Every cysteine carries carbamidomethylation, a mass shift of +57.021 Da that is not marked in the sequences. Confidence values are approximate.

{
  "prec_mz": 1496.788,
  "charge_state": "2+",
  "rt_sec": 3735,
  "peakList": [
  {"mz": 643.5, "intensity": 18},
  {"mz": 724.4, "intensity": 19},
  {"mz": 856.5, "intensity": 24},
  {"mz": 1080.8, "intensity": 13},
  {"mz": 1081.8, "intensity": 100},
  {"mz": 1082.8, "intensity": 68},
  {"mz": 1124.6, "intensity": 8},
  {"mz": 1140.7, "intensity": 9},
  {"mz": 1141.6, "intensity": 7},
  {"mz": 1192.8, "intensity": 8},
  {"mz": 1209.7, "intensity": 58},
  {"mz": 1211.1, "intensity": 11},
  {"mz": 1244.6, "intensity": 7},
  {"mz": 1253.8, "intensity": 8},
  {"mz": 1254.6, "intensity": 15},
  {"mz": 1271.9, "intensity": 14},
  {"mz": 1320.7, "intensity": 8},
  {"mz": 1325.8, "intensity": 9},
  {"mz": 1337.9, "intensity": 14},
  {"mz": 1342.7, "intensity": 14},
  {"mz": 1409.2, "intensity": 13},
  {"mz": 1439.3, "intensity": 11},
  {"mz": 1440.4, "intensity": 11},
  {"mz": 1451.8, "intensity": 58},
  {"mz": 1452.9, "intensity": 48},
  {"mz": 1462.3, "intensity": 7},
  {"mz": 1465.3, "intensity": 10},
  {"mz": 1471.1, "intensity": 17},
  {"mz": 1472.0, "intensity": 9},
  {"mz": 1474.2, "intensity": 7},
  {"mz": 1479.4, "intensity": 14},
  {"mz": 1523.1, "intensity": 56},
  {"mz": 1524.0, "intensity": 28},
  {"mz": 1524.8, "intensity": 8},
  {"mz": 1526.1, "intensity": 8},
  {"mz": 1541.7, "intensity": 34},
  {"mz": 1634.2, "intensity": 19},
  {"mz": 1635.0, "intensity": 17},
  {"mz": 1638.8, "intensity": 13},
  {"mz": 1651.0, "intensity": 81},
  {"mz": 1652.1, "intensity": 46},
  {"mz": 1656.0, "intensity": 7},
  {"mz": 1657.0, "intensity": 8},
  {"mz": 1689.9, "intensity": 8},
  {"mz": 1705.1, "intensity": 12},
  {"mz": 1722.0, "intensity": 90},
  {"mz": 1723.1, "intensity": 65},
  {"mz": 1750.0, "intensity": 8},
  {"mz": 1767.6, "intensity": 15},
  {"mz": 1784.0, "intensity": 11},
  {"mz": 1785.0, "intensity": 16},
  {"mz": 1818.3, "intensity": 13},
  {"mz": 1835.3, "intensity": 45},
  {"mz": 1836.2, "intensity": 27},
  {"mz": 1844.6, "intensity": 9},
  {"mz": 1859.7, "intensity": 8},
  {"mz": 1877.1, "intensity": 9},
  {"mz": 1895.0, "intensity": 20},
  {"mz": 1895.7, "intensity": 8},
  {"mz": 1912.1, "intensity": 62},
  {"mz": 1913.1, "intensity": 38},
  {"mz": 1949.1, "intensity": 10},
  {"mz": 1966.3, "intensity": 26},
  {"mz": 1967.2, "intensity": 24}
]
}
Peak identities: y5 (643.5); b7-NH3 (724.4); y7 (856.5); y9 (1081.8); y9 isotope (1082.8); b11-H2O (1140.7); y10-NH3 (1192.8); y10 (1209.7); b12-H2O (1253.8); b12-NH3 (1254.6); b12 (1271.9); y11-NH3 (1320.7); b13-NH3 (1325.8); y11 (1337.9); b13 (1342.7); y12 (1451.8); y12 isotope (1452.9); b14 (1471.1); b14 isotope (1472.0); y13 (1523.1); y13 isotope (1524.0); b15 (1541.7); b16-NH3 (1638.8); y14 (1651.0); y14 isotope (1652.1); b16 (1656.0); b16 isotope (1657.0); y15-NH3 (1705.1); y15 (1722.0); y15 isotope (1723.1); b17 (1784.0); y16 (1835.3); y16 isotope (1836.2); b18-NH3 (1895.0); b18 (1912.1); b18 isotope (1913.1); y17-NH3 (1949.1); y17 (1966.3); y17 isotope (1967.2)
Peptide call: NNILSQASQAMLAQANQQPQNVLQ(deam)LLR
Estimated probability: 0.80
Not ruled out: NNILSQASQAMLAQANQQPQN(deam)VLQLLR (0.10)
The site of the modification is ambiguous.
From protein: Flagellin (hag, P02968)
Location: 278-304
Species: Bacillus subtilis

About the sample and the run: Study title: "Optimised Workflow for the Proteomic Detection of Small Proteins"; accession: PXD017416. Organism of origin: Bacillus subtilis subsp. subtilis str. 168. Digestion enzyme: trypsin. Peptide fragmentation: CID. Expect fragment mass errors of up to 0.5 m/z.